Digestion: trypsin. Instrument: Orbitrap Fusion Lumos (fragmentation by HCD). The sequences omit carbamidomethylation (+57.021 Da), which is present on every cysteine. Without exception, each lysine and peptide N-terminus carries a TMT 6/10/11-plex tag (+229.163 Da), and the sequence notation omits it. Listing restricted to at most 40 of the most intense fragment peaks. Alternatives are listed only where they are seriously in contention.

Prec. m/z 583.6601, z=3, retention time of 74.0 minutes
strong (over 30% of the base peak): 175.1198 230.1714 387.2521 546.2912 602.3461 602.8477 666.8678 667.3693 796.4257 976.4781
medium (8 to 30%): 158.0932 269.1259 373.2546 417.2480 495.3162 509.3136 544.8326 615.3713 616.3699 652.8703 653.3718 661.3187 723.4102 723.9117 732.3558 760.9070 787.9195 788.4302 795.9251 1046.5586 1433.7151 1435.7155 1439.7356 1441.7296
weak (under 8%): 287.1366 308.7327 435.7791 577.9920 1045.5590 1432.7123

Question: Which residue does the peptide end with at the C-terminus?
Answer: R, arginine.

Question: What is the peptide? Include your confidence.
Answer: {"GKEPFADELER": "secure"}

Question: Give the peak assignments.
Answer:
158.0932,y1-NH3+
175.1198,y1+
230.1714,cleaved tag
287.1366,y2-NH3+
387.2521,b3++
417.2480,y3+
435.7791,b4++
509.3136,b5++
544.8326,b6++
546.2912,y4+
602.3461,b7++
602.8477,b7++ iso1
661.3187,y5+
666.8678,b8++
667.3693,b8++ iso1
723.4102,b9++
732.3558,y6+
976.4781,y8+

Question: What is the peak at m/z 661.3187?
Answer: Identity of m/z 661.3187: y5+ - the last 5 residues (DELER), charge 1+.

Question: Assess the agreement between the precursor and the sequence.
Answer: By calculation the m/z is 583.6576, which means an error of +4.2 ppm.

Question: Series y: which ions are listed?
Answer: y1, y3, y4, y5, y6 and y8.

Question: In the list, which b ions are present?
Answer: b3, b4, b5, b6, b7, b8 and b9.